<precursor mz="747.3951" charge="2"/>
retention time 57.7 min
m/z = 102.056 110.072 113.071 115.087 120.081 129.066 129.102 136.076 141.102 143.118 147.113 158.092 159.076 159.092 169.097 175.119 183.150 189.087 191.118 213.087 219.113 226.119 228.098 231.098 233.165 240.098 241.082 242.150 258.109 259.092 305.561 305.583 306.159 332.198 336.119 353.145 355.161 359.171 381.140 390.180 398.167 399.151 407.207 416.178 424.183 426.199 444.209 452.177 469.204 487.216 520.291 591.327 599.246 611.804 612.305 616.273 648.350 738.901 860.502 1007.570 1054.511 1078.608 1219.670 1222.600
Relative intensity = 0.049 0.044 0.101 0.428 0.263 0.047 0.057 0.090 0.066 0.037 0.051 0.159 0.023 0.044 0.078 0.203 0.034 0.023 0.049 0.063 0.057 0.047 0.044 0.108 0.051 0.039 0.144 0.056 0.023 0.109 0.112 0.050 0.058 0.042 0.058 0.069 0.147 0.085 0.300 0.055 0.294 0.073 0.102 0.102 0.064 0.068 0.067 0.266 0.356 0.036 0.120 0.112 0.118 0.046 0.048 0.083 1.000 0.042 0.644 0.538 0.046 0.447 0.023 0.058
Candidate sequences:
  EER[Deamidated]AFLVGALTMR (0.90)
Modifications: citrullination on R3
Elemental formula: C65H108N18O20S
Explained intensity: 64%
Bonds covered: 10 of 12
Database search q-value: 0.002
Protein match: Cartilage intermediate layer protein 2 (Cilp2, D3Z7H8)
Position in protein: 716-728
Taxon: Mus musculus
Neutral mass: 1492.776 Da
Residues the ladder does not order: L6-V7
Peak assignments:
a1	102.056
immonium F	120.081
internal GA	129.066
y1-NH3	158.092
y1	175.119
internal AF-CO	191.118
internal AF	219.113
a2	231.098
b2-H2O	241.082
internal GAL	242.150
b2	259.092
y2	306.159
internal AFL	332.198
y3-NH3	390.180
b3-H2O	398.167
b3-NH3	399.151
y3	407.207
b3	416.178
b4-H2O	469.204
b4	487.216
y4	520.291
y5	591.327
b5-H2O	616.273
y6	648.350
y8	860.502
y9	1007.570
y10	1078.608

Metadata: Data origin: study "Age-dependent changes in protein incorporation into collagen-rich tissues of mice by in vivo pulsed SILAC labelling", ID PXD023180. The analysed material came from Mus musculus. Recorded for this sample: treatment: pulsed SILAC heavy lysine diet. Proteolytic enzyme: trypsin. Fragmentation mode: HCD.